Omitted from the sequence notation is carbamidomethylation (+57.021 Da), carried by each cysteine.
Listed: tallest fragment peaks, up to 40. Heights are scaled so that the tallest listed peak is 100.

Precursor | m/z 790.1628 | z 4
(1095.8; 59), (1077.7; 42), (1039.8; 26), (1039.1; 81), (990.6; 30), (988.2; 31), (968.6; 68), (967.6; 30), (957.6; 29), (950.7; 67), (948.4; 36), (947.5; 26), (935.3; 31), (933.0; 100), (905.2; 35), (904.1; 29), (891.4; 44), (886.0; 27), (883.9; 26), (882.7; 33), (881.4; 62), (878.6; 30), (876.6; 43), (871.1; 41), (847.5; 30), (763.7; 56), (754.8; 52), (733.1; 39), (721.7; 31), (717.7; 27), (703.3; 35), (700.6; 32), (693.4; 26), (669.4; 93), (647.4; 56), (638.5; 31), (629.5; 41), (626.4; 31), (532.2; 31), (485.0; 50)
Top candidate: YLSSQPSIQKPEVFFLPDLPTTPYFSR, high, 90%
Formula: C150H221N33O42; Theoretical neutral mass: 3156.6172 Da; Precursor mass error: +1.6 ppm; Protein match: Aspartate beta-hydroxylase domain-containing protein 2 (Asphd2, Q80VP9); Protein positions: 129-155; Neutral mass: 3156.622 Da
Ions assigned:
(1095.8; 59) [b(19)²⁺], (1077.7; 42) [y(18)²⁺], (1039.8; 26) [unassigned], (1039.1; 81) [b(18)²⁺], (990.6; 30) [unassigned], (988.2; 31) [unassigned], (968.6; 68) [y(8)], (967.6; 30) [unassigned], (957.6; 29) [unassigned], (950.7; 67) [unassigned], (948.4; 36) [unassigned], (947.5; 26) [unassigned], (935.3; 31) [unassigned], (933.0; 100) [b(16)²⁺], (905.2; 35) [unassigned], (904.1; 29) [unassigned], (891.4; 44) [unassigned], (886.0; 27) [unassigned], (883.9; 26) [unassigned], (882.7; 33) [unassigned], (881.4; 62) [unassigned], (878.6; 30) [unassigned], (876.6; 43) [b(15)²⁺ or b(8)], (871.1; 41) [unassigned], (847.5; 30) [unassigned], (763.7; 56) [unassigned], (754.8; 52) [unassigned], (733.1; 39) [unassigned], (721.7; 31) [unassigned], (717.7; 27) [unassigned], (703.3; 35) [unassigned], (700.6; 32) [unassigned], (693.4; 26) [unassigned], (669.4; 93) [y(5)], (647.4; 56) [unassigned], (638.5; 31) [unassigned], (629.5; 41) [unassigned], (626.4; 31) [unassigned], (532.2; 31) [unassigned], (485.0; 50) [unassigned]

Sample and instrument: Organisms in this study: Mus musculus and Rattus norvegicus. Recorded for this sample: material: brain membrane fraction; treatment: affinity purification with anti-GBRG2; method: Orbitrap Elite, CID top10. The proteins were cleaved with trypsin. The experiment used CID for fragmentation. Expect fragment mass errors of up to 0.5 m/z.